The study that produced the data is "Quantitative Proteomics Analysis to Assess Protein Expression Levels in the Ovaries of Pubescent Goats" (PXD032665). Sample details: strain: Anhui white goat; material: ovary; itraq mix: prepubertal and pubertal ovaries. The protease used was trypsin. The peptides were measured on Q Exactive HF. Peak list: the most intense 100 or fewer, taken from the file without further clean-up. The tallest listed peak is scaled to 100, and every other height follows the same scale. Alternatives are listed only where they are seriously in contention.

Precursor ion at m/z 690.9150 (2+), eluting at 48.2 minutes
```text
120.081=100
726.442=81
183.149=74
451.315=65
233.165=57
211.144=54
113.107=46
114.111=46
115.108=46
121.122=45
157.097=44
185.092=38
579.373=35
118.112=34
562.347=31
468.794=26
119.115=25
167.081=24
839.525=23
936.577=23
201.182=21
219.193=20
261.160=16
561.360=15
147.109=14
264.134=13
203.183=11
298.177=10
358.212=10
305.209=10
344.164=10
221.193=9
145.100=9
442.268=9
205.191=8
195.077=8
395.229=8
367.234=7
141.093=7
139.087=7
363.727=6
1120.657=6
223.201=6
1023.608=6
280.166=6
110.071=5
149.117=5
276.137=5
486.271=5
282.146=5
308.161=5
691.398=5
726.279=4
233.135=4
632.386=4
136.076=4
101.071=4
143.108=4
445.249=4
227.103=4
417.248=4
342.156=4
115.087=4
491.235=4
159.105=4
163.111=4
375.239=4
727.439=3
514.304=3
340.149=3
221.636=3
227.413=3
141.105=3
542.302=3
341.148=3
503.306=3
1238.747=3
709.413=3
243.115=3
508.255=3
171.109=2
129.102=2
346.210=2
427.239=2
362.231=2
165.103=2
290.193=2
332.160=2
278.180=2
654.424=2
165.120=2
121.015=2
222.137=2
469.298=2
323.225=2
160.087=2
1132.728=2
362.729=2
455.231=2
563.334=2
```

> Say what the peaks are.
y1+ = 451.315 | y2+ = 579.373 | y3+ = 726.442 | y4+ = 839.525 | y5+ = 936.577 | y5++ = 468.794 | y6+ = 1023.608 | y7+ = 1120.657 | b2+ = 261.160 | b3+ = 358.212 | b4+ = 445.249 | b5+ = 542.302 | y2-H2O+ = 561.360 | y2-NH3+ = 562.347 | y3-NH3+ = 709.413 | y6-H2O++ = 503.306 | b4-H2O+ = 427.239 | a2+ = 233.165 | a4+ = 417.248 | a5+ = 514.304 | internal PSP-H2O = 264.134 | internal LPS-H2O = 280.166 | internal PSP = 282.146 | internal LPS = 298.177 | internal LPSP = 395.229 | internal PLFQ = 486.271 | immonium Q = 101.071 | intact tag = 305.209 | tag reporter = 113.107 | tag reporter = 114.111 | tag reporter = 115.108 | tag reporter = 118.112 | tag reporter = 119.115 | tag reporter = 121.122 | y5++ M+1 = 469.298 | y3+ M+1 = 727.439

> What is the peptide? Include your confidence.
FLPSPLFQK(+304.21)
How sure: very strong
Other candidates: none

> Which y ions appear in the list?
y1, y2, y3, y4, y5, y6 and y7.

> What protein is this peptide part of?
glutathione transferase (LOC108633298, A0A452FZT2), residues 216 to 224.